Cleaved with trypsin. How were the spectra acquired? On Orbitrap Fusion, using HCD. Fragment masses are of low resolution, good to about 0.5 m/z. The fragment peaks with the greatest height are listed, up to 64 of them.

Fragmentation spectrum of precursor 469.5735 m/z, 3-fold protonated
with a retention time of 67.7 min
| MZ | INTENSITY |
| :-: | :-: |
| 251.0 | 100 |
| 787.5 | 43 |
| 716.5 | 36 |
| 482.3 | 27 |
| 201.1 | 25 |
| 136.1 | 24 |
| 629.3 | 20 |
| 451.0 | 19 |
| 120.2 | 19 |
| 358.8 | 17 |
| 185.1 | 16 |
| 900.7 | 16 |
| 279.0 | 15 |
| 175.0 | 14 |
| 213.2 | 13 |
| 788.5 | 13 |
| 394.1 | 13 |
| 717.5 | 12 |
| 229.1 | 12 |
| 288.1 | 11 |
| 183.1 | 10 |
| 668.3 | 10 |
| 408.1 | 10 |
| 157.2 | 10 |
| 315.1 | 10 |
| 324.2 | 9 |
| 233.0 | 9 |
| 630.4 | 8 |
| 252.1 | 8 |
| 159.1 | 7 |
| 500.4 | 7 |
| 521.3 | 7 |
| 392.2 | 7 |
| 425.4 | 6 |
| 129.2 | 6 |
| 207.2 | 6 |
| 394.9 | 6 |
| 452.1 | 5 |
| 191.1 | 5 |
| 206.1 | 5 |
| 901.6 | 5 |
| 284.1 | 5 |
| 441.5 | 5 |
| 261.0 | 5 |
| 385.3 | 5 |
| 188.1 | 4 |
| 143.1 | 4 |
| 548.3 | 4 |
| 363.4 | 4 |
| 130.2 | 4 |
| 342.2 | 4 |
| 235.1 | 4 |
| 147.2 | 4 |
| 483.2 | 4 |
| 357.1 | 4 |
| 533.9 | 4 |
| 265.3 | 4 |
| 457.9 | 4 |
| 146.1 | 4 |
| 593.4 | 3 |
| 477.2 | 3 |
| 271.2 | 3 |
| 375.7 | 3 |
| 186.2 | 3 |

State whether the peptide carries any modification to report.
The answer is no.

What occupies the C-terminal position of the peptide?
Arginine, written R.

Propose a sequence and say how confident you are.
* DYEVLASFGHIR [99%]

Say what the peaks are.
F immonium = 120.2 | Y immonium = 136.1 | y1-H2O = 157.2 | y1 = 175.0 | y3++ = 213.2 | a2 = 251.0 | b2-H2O = 261.0 | y2-NH3 = 271.2 | b2 = 279.0 | y2 = 288.1 | y5++ = 315.1 | y6++ = 358.8 | y7++ = 394.1 | b3 = 408.1 | y8++ = 451.0 | y4 = 482.3 | y4 isotope = 483.2 | y9++ = 500.4 | y5 = 629.3 | y5 isotope = 630.4 | y6 = 716.5 | y6 isotope = 717.5 | y7 = 787.5 | y7 isotope = 788.5 | y8 = 900.7 | y8 isotope = 901.6

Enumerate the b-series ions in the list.
b2 and b3.

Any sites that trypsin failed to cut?
It has none.

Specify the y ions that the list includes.
y1, y2, y3, y4, y5, y6, y7, y8 and y9.